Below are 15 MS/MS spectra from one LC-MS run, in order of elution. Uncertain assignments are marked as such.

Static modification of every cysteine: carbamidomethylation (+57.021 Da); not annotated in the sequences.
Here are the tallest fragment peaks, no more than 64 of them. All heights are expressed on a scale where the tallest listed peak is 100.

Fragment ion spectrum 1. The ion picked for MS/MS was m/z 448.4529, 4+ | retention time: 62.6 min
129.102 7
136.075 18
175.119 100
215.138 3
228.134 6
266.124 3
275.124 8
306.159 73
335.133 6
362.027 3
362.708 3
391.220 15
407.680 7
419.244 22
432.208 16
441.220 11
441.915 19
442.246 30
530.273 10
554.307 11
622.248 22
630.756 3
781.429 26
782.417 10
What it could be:
1. AGHDNYRPCGDQLMR at M+1 (90%)
Modified residues: only the fixed ones
Bond coverage: 6 of 14
Fragment matches:
129.102 7 unassigned
136.075 18 imm(Y)
175.119 100 y1
215.138 3 unassigned
228.134 6 unassigned
266.124 3 b3
275.124 8 unassigned
306.159 73 y2
335.133 6 unassigned
362.027 3 unassigned
362.708 3 unassigned
391.220 15 unassigned
407.680 7 b7 2+
419.244 22 y3
432.208 16 unassigned
441.220 11 unassigned
441.915 19 unassigned
442.246 30 unassigned
530.273 10 y4-NH3
554.307 11 unassigned
622.248 22 b11 2+
630.756 3 unassigned
781.429 26 unassigned
782.417 10 unassigned

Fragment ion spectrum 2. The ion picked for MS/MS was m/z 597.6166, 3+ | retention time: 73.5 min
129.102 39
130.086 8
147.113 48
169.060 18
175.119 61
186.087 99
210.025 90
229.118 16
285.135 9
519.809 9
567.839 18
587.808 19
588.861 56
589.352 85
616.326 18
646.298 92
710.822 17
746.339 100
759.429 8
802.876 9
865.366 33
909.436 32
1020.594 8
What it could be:
1. ANIAEPRGEFEEDGQK at M+1 (90%)
Modified residues: none
Bond coverage: 5 of 15
Fragment matches:
129.102 39 y1-H2O
130.086 8 y1-NH3
147.113 48 y1
169.060 18 b2-NH3
175.119 61 unassigned
186.087 99 b2
210.025 90 unassigned
229.118 16 unassigned
285.135 9 unassigned
519.809 9 unassigned
567.839 18 unassigned
587.808 19 unassigned
588.861 56 unassigned
589.352 85 unassigned
616.326 18 unassigned
646.298 92 y11 2+
710.822 17 y12 2+
746.339 100 y13 2+
759.429 8 unassigned
802.876 9 y14 2+
865.366 33 unassigned
909.436 32 unassigned
1020.594 8 unassigned

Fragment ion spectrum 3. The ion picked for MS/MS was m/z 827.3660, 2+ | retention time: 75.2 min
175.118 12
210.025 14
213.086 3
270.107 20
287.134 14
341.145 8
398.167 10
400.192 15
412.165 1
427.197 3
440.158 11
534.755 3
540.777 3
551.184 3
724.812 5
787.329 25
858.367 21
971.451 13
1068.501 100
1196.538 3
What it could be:
1. GMGPDQPIASNADAN(-nh3)GR (35%)
Fragment matches:
175.118 12 y1
210.025 14 unassigned
213.086 3 int. PD
270.107 20 int. GPD
287.134 14 unassigned
341.145 8 int. PDQ
398.167 10 int. GPDQ
400.192 15 y4
412.165 1 unassigned
427.197 3 unassigned
440.158 11 b5-H2O
534.755 3 y11 2+
540.777 3 unassigned
551.184 3 unassigned
724.812 5 unassigned
787.329 25 y8
858.367 21 y9
971.451 13 y10
1068.501 100 y11
1196.538 3 unassigned

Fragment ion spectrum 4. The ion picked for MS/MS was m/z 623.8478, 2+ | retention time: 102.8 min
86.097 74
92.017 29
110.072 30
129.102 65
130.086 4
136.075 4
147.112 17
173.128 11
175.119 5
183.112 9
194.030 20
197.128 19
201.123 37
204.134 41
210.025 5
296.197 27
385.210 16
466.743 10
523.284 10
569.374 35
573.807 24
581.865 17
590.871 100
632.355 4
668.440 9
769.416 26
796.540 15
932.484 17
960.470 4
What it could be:
1. VTLYHDVTIGK at M+1 (99%)
Modified residues: none
Bond coverage: 7 of 10
Fragment matches:
86.097 74 imm(L/I)
92.017 29 unassigned
110.072 30 imm(H)
129.102 65 y1-H2O
130.086 4 y1-NH3
136.075 4 imm(Y)
147.112 17 y1
173.128 11 a2
175.119 5 unassigned
183.112 9 b2-H2O
194.030 20 unassigned
197.128 19 unassigned
201.123 37 b2
204.134 41 y2
210.025 5 unassigned
296.197 27 b3-H2O
385.210 16 y7 2+
466.743 10 y8 2+
523.284 10 y9 2+
569.374 35 unassigned
573.807 24 y10 2+
581.865 17 unassigned
590.871 100 unassigned
632.355 4 y6
668.440 9 unassigned
769.416 26 y7
796.540 15 unassigned
932.484 17 y8
960.470 4 unassigned

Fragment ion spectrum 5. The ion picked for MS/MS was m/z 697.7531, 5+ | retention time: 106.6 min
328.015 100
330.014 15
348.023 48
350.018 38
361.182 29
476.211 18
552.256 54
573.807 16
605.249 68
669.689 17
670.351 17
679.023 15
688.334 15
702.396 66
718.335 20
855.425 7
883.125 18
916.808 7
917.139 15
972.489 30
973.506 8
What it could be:
1. LKNDGHTAHLLHQTVHRPWGTYTTLEDGER at M+2 (55%)
Fragment matches:
328.015 100 unassigned
330.014 15 unassigned
348.023 48 unassigned
350.018 38 unassigned
361.182 29 y3
476.211 18 y4
552.256 54 unassigned
573.807 16 unassigned
605.249 68 y5
669.689 17 unassigned
670.351 17 unassigned
679.023 15 unassigned
688.334 15 unassigned
702.396 66 unassigned
718.335 20 y6
855.425 7 unassigned
883.125 18 unassigned
916.808 7 unassigned
917.139 15 unassigned
972.489 30 unassigned
973.506 8 unassigned

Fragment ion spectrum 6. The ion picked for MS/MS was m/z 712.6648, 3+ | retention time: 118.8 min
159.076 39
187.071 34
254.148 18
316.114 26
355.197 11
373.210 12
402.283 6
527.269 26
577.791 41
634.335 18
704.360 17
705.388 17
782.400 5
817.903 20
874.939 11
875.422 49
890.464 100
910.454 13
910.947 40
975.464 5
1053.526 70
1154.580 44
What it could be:
1. DAEAN(deam)AEEDRKFEELAAAR (90%)
Modified residues: deamidation on N5
Bond coverage: 5 of 18
Fragment matches:
159.076 39 a2
187.071 34 b2
254.148 18 unassigned
316.114 26 b3
355.197 11 unassigned
373.210 12 unassigned
402.283 6 unassigned
527.269 26 unassigned
577.791 41 unassigned
634.335 18 unassigned
704.360 17 unassigned
705.388 17 unassigned
782.400 5 y13 2+
817.903 20 y14 2+
874.939 11 unassigned
875.422 49 y15 2+
890.464 100 unassigned
910.454 13 unassigned
910.947 40 y16 2+
975.464 5 y17 2+
1053.526 70 unassigned
1154.580 44 unassigned

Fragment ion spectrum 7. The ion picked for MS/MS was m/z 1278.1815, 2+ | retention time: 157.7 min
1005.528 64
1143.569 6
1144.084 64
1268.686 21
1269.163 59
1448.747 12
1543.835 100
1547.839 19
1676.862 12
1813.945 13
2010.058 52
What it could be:
1. TQTLTPVHEVNSGVFLAHATIYR at M+1 (60%)
Fragment matches:
1005.528 64 y18 2+
1143.569 6 unassigned
1144.084 64 unassigned
1268.686 21 parent-H2O 2+
1269.163 59 parent-NH3 2+
1448.747 12 y13
1543.835 100 unassigned
1547.839 19 y14
1676.862 12 y15
1813.945 13 y16
2010.058 52 y18

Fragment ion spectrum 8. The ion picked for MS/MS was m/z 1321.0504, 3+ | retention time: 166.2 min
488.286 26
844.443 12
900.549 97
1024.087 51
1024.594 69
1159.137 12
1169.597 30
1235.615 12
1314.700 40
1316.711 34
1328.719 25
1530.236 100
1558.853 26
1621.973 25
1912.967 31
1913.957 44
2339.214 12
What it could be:
1. AHKRPGYVAVTLSLKPTGVAPGDVTDKQLDAVADLAER at M+2 (60%)
Fragment matches:
488.286 26 y4
844.443 12 y8
900.549 97 unassigned
1024.087 51 b20 2+
1024.594 69 b20 2+ isotope
1159.137 12 unassigned
1169.597 30 y23 2+
1235.615 12 unassigned
1314.700 40 parent-NH3 3+
1316.711 34 unassigned
1328.719 25 y12
1530.236 100 unassigned
1558.853 26 unassigned
1621.973 25 b15
1912.967 31 y18
1913.957 44 y18 isotope
2339.214 12 unassigned

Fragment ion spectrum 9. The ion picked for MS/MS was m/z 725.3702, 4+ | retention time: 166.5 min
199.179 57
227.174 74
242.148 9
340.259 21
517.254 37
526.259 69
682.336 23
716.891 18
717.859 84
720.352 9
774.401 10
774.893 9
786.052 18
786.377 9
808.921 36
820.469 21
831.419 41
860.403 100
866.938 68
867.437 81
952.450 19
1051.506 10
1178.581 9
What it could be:
1. LLHFHMGSQIANLADYQHGFKEAIR at M+2 (85%)
Modified residues: none
Bond coverage: 8 of 24
Fragment matches:
199.179 57 a2
227.174 74 b2
242.148 9 int. QI
340.259 21 unassigned
517.254 37 b9-H2O 2+
526.259 69 b9 2+
682.336 23 y11 2+
716.891 18 unassigned
717.859 84 y12 2+
720.352 9 unassigned
774.401 10 y13 2+
774.893 9 unassigned
786.052 18 unassigned
786.377 9 unassigned
808.921 36 unassigned
820.469 21 y7
831.419 41 y14 2+
860.403 100 unassigned
866.938 68 y15 2+
867.437 81 y15 2+ isotope
952.450 19 unassigned
1051.506 10 b9
1178.581 9 unassigned

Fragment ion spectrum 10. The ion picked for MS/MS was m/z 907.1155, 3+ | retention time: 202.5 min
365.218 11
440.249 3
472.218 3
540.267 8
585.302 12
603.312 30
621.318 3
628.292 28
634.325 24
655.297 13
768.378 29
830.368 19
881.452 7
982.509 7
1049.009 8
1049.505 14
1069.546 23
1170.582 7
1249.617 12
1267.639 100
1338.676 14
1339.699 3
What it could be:
1. GYSLTVPITNSDMAPTSTILDETYK at M+2 (80%)
2. GYSLTVPITNADM(ox)APTSTILDETYK at M+2 (10%)
Fragment matches for the leading candidate:
365.218 11 unassigned
440.249 3 unassigned
472.218 3 unassigned
540.267 8 y4
585.302 12 unassigned
603.312 30 b6-H2O
621.318 3 b6
628.292 28 int. PITNSD
634.325 24 y11 2+
655.297 13 y5
768.378 29 y6
830.368 19 unassigned
881.452 7 y7
982.509 7 y8
1049.009 8 y19 2+
1049.505 14 y19 2+ isotope
1069.546 23 y9
1170.582 7 y10
1249.617 12 y11-H2O
1267.639 100 y11
1338.676 14 y12
1339.699 3 unassigned

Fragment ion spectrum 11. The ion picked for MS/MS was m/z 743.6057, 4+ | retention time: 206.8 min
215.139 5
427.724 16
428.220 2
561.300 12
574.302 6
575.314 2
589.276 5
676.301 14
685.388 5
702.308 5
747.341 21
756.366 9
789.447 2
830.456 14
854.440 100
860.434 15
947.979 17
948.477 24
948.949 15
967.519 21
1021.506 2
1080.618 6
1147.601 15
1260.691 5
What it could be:
1. VGMDDLAAEM(ox)KGGDLNYDVVIASPDAMR at M+2 (50%)
Fragment matches:
215.139 5 unassigned
427.724 16 unassigned
428.220 2 unassigned
561.300 12 unassigned
574.302 6 unassigned
575.314 2 unassigned
589.276 5 y5
676.301 14 y6
685.388 5 unassigned
702.308 5 b7
747.341 21 y7
756.366 9 unassigned
789.447 2 unassigned
830.456 14 unassigned
854.440 100 unassigned
860.434 15 y8
947.979 17 unassigned
948.477 24 unassigned
948.949 15 unassigned
967.519 21 unassigned
1021.506 2 unassigned
1080.618 6 unassigned
1147.601 15 unassigned
1260.691 5 unassigned

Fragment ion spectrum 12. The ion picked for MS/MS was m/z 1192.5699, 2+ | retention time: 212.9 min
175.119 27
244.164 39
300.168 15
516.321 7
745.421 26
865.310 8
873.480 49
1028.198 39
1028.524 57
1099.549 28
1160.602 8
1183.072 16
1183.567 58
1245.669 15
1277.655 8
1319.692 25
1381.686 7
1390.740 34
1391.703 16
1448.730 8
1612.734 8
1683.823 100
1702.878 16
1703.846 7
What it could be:
1. ADEESFADKAGEFLQSAAGQAIK at M+1 (90%)
Modified residues: none
Bond coverage: 6 of 22
Fragment matches:
175.119 27 unassigned
244.164 39 unassigned
300.168 15 unassigned
516.321 7 y5
745.421 26 y8
865.310 8 b8
873.480 49 y9
1028.198 39 unassigned
1028.524 57 unassigned
1099.549 28 unassigned
1160.602 8 unassigned
1183.072 16 parent-H2O 2+
1183.567 58 parent-NH3 2+
1245.669 15 y12-NH3
1277.655 8 unassigned
1319.692 25 y13
1381.686 7 unassigned
1390.740 34 y14
1391.703 16 unassigned
1448.730 8 unassigned
1612.734 8 unassigned
1683.823 100 unassigned
1702.878 16 unassigned
1703.846 7 unassigned

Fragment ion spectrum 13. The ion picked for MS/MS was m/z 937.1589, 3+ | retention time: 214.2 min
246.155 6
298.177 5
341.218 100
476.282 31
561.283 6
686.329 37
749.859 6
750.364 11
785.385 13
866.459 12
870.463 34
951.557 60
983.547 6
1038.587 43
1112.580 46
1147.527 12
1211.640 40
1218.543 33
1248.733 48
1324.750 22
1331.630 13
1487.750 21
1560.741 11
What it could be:
1. SLAMDSEHLYAIAASPISPPAVIAIDR at M+1 (25%)
2. SLAMDSEHLYAIAASPISPPAVIALDR at M+1 (25%)
3. SLAM(ox)DAEHLYAIAASPISPPAVIAIDR at M+1 (5%)
Fragment matches for the leading candidate:
246.155 6 unassigned
298.177 5 int. SPI
341.218 100 unassigned
476.282 31 y9 2+
561.283 6 unassigned
686.329 37 unassigned
749.859 6 unassigned
750.364 11 unassigned
785.385 13 unassigned
866.459 12 unassigned
870.463 34 unassigned
951.557 60 y9
983.547 6 unassigned
1038.587 43 y10
1112.580 46 unassigned
1147.527 12 b10
1211.640 40 unassigned
1218.543 33 b11
1248.733 48 y12
1324.750 22 unassigned
1331.630 13 b12
1487.750 21 unassigned
1560.741 11 b15

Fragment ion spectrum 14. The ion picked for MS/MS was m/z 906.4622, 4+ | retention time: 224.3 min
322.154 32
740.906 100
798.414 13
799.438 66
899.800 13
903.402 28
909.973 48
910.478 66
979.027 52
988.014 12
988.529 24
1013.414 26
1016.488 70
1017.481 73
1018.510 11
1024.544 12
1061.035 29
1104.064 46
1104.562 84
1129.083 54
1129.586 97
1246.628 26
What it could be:
1. GPASVLYGSNAIGGAVSYFTLDPDDIIKPGKDVGAR at M+2 (30%)
2. GPASVLYGSN(deam)AIGGAVSYFTLDPDDIIKPGKDVGAR at M+1 (30%)
Fragment matches for the leading candidate:
322.154 32 unassigned
740.906 100 y14 2+
798.414 13 y15 2+
799.438 66 y8
899.800 13 unassigned
903.402 28 unassigned
909.973 48 unassigned
910.478 66 unassigned
979.027 52 y18 2+
988.014 12 unassigned
988.529 24 unassigned
1013.414 26 unassigned
1016.488 70 unassigned
1017.481 73 b11
1018.510 11 unassigned
1024.544 12 unassigned
1061.035 29 unassigned
1104.064 46 y20 2+
1104.562 84 y20 2+ isotope
1129.083 54 unassigned
1129.586 97 unassigned
1246.628 26 unassigned

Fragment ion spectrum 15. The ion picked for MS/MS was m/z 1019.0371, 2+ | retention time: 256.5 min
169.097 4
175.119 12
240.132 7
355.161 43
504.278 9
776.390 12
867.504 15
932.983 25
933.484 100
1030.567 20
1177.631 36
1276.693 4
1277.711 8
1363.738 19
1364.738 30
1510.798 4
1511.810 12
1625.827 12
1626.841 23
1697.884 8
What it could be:
1. GLPAADFSVFYHLLSIER at M+2 (99%)
Modified residues: none
Bond coverage: 10 of 17
Fragment matches:
169.097 4 unassigned
175.119 12 y1
240.132 7 int. PAA
355.161 43 int. PAAD
504.278 9 y4
776.390 12 unassigned
867.504 15 y7
932.983 25 y16 2+
933.484 100 y16 2+ isotope
1030.567 20 y8
1177.631 36 y9
1276.693 4 y10
1277.711 8 unassigned
1363.738 19 y11
1364.738 30 y11 isotope
1510.798 4 y12
1511.810 12 y12 isotope
1625.827 12 y13
1626.841 23 y13 isotope
1697.884 8 unassigned

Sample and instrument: Sampled organism(s): Pseudomonas putida KT2440. Recorded for this sample: strain: PaW85 (KT2440 isogenic); material: whole cells; genotype: rluA deletion; medium: M9 glucose + casamino acids; time: mid-log phase. Digest: trypsin. Spectra from LTQ Orbitrap XL.